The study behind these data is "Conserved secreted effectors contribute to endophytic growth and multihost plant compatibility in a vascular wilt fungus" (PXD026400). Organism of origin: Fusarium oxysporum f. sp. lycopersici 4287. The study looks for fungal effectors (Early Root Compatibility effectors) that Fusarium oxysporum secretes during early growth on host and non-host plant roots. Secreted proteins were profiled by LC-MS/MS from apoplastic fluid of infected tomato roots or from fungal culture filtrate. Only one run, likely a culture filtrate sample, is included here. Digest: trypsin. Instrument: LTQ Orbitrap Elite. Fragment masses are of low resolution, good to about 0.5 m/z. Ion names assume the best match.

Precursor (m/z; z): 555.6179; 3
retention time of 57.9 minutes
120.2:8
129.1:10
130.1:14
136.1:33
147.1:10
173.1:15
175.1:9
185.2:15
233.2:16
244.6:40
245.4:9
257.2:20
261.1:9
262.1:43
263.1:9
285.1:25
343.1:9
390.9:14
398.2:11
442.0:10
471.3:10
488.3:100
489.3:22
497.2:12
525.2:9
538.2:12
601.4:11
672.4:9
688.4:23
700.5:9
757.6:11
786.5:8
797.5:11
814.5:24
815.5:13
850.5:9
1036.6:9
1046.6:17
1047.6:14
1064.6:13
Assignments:
120.2,Imm-F
136.1,Imm-Y
175.1,y1
244.6,y4^2
262.1,y2
343.1,b3
471.3,y4-NH3
488.3,y4
601.4,y5
688.4,y6
700.5,b6
757.6,b7
814.5,b8
815.5,b8 isotope
1046.6,b10-H2O
1047.6,b10-H2O isotope
1064.6,b10
Top hit: GERPIFGGYSIPESR
Estimated probability: 99%
Alternative assignments: none
Mods: none; Elemental formula: C74H113N21O23; Calculated monoisotopic mass: 1663.8318 Da; Protein match: L-amino-acid oxidase (FOXG_05815, A0A0J9UXJ2); Location: 423-437; Measured neutral mass: 1663.832 Da; Order not shown by the fragments: G1-R3, P4-F6, P12-E13